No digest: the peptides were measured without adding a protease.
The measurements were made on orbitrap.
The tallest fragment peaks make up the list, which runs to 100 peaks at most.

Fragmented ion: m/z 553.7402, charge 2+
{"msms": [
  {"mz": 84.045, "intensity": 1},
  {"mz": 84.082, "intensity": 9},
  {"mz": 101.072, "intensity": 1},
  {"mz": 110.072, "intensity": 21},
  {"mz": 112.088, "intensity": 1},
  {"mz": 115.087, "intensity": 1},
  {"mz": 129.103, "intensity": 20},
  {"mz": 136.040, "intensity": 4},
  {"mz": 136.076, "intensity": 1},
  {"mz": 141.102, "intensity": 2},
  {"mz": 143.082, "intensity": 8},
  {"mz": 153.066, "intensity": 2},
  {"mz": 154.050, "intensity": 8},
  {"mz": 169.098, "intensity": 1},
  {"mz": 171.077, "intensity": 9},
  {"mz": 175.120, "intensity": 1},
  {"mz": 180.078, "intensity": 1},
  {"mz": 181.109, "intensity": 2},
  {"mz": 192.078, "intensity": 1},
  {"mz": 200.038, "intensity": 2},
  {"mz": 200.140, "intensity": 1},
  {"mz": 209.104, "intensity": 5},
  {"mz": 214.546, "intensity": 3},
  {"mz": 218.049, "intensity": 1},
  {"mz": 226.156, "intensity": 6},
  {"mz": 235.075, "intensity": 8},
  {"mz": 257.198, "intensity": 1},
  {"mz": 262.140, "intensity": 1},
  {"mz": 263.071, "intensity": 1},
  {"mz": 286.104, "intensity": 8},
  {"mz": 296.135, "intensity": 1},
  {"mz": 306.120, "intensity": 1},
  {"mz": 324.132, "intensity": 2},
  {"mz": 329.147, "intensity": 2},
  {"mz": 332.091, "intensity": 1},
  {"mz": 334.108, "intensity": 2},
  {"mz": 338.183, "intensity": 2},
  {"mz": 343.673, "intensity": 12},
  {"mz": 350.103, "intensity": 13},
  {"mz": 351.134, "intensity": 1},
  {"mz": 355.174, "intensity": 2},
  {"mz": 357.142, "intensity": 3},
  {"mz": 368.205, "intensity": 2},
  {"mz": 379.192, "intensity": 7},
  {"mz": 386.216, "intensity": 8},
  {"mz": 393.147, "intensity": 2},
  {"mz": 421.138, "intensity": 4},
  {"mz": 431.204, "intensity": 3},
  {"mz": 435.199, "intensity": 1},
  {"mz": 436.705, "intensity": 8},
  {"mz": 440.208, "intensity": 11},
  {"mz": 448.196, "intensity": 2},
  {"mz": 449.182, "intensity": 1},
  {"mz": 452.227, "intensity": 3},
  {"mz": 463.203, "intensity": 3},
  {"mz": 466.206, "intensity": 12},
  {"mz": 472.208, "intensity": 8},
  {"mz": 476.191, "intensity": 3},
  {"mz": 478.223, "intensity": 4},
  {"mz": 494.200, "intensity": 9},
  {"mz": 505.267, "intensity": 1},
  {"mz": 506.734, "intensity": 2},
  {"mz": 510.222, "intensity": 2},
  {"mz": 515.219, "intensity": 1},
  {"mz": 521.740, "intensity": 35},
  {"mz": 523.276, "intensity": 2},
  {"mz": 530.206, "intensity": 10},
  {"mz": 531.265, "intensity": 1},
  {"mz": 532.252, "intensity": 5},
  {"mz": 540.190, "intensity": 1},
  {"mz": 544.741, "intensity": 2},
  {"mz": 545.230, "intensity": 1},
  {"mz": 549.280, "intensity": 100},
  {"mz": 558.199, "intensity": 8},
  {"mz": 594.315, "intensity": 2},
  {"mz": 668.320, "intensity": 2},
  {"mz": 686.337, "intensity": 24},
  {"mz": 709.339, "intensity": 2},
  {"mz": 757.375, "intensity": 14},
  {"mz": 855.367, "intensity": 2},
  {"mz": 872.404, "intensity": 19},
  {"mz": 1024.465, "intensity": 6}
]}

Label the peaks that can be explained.
110.072 [immonium H] | 112.088 [immonium R-NH3] | 136.076 [immonium Y] | 171.077 [b2-CH4SO] | 181.109 [int(AH-CO)] | 209.104 [int(AH)] | 235.075 [b2] | 263.071 [int(M(ox)D)] | 286.104 [b3-CH4SO] | 324.132 [int(DAH)] | 332.091 [b3-H2O] | 334.108 [int(M(ox)DA)] | 338.183 [y2] | 343.673 [y5++] | 350.103 [b3] | 357.142 [b4-CH4SO] | 368.205 [int(PNR)] | 379.192 [y6++] | 393.147 [a4] | 421.138 [b4] | 435.199 [y3-NH3] | 436.705 [y7++] | 452.227 [y3] | 463.203 [b8++] | 478.223 [y8-CH4SO++] | 494.200 [b5-CH4SO] | 505.267 [int(HPNR)] | 510.222 [y8++] | 521.740 [prec-CH4SO++] | 530.206 [a5] | 531.265 [y4-H2O] | 532.252 [y4-NH3] | 540.190 [b5-H2O] | 545.230 [prec-NH3++] | 549.280 [y4] | 558.199 [b5] | 686.337 [y5] | 757.375 [y6] | 872.404 [y7]

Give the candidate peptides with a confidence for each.
SM(ox)DAHPNRY (99%)

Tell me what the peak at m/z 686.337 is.
That peak, m/z 686.337, is y5: the last 5 residues (HPNRY), charge 1+.

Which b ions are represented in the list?
b2, b3, b4, b5 and b8.

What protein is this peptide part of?
Protein argonaute-2 (AGO2, Q9UKV8), residues 617 to 625.